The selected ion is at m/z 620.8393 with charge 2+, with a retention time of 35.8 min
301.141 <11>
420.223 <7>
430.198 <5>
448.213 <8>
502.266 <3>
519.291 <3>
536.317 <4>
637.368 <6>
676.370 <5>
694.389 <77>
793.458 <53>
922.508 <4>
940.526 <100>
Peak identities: 536.32 is y4; 637.37 is y5; 694.39 is y6; 793.46 is y7; 940.53 is y8; 519.29 is y4-NH3; 922.51 is y8-H2O
Ranked matches:
1. SGGVFVGTTFLR	strong, 90%
Elemental formula: C57H89N15O16 | Theoretical neutral mass: 1239.6612 Da | Precursor error: +2.3 ppm | Cleavages seen: 5 of 11 | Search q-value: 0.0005 | Observed mass: 1239.664 Da | Order not shown by the fragments: S1-V4, T9-R12

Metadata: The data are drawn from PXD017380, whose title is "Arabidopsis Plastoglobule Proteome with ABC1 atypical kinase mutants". Species: Arabidopsis thaliana. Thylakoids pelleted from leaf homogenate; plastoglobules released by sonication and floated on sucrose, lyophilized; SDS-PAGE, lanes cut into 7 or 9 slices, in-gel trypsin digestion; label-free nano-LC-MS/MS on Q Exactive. Recorded for this sample: strain: Col-0; time: 2.5 weeks growth; medium: soil, 16 hour photoperiod. The proteins underwent trypsin digestion. The instrument used was Q Exactive.